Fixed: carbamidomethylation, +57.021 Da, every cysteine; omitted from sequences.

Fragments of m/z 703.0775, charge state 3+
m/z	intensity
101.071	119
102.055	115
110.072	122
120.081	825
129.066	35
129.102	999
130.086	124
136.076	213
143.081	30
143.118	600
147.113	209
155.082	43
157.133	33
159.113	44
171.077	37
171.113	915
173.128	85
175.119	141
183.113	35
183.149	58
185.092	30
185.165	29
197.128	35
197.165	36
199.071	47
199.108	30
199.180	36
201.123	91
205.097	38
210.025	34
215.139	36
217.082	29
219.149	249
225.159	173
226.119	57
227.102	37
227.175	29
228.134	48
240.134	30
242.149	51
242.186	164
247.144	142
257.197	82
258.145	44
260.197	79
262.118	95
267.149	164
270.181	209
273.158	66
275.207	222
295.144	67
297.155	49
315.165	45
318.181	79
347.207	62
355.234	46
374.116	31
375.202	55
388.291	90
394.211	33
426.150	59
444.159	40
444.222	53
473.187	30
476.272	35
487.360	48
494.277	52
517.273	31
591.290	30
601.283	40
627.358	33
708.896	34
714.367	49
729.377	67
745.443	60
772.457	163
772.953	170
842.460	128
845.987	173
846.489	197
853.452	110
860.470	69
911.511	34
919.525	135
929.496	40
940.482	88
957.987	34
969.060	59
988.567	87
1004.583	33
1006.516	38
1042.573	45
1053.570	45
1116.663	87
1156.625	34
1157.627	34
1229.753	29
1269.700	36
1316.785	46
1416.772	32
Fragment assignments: 147.11 [y1]; 275.21 [y2]; 388.29 [y3]; 487.36 [y4]; 745.44 [y6]; 860.47 [y7]; 988.57 [y8]; 1116.66 [y9]; 1229.75 [y10]; 1316.79 [y11]; 772.46 [y14++]; 845.99 [y15++]; 919.53 [y16++]; 969.06 [y17++]; 1004.58 [y18++]; 171.11 [b2]; 270.18 [b3]; 129.10 [y1-H2O]; 130.09 [y1-NH3]; 257.20 [y2-H2O]; 842.46 [y7-H2O]; 143.12 [a2]; 242.19 [a3]; 173.13 [LS-CO internal]; 183.11 [LS-H2O internal]; 201.12 [LS internal]; 205.10 [FG internal]; 219.15 [VF-CO internal]; 228.13 [GGL internal]; 240.13 [GLS-H2O internal]; 247.14 [VF internal]; 258.15 [GLS internal]; 262.12 [FGG internal]; 267.15 [FF-CO internal]; 295.14 [FF internal]; 315.17 [GGLS internal]; 318.18 [AVF internal]; 374.12 [DEE internal]; 375.20 [FGGL internal]; 394.21 [VFF internal]; 473.19 [DEEV internal]; 102.06 [Imm-E]; 120.08 [Imm-F]; 772.95 [y14++ isotope]; 846.49 [y15++ isotope]
Putative peptide: VAVFFGGLSIKKDEEVLKK (99%)
Calculated monoisotopic mass: 2106.2089 Da
Precursor mass error: +0.9 ppm
Bonds covered: 15 of 18
Precursor neutral mass: 2106.211 Da

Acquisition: The sample was prepared from Homo sapiens. Recorded for this sample: material: peripheral blood mononuclear cells; treatment: inflammatory stimulation plus dexamethasone; extract: nuclear proteins; method: Q Exactive LC-MS/MS. Digestion was done with trypsin. The technique used to fragment the peptides was HCD.